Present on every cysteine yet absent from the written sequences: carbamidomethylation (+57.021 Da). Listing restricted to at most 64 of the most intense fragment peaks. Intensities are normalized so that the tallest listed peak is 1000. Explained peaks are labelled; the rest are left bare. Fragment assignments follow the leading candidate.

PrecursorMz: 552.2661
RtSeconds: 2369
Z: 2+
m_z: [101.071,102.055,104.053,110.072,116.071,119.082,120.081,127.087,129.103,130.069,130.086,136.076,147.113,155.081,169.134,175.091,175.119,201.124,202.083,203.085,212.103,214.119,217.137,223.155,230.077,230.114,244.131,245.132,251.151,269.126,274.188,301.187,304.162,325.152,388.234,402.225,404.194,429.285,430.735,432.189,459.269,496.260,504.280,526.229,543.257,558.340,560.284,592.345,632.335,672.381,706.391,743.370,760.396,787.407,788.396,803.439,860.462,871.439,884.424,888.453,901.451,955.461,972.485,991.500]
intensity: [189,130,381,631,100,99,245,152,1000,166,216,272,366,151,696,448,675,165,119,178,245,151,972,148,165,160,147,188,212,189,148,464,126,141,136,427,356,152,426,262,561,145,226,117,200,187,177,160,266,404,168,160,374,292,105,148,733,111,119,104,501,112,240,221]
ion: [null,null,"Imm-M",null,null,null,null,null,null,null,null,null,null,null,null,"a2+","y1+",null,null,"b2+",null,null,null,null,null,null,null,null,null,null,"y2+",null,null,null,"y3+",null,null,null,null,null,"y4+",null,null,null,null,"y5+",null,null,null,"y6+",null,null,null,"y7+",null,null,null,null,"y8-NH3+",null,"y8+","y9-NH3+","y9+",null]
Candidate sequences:
1) MANDNVANVR (firm)
PTMs: none; Chemical formula: C43H74N16O16S; Theoretical neutral mass: 1102.5189 Da; Share of listed intensity explained: 25%; Bond coverage: 9 of 9; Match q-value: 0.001; Cleavage: one end was not made by the enzyme

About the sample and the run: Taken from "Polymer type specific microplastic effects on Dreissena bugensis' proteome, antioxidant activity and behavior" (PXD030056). The origin of the sample is Dreissena rostriformis bugensis. The sample: material: digestive gland. The enzyme used for digestion was trypsin. The measurements were made on Q Exactive HF-X.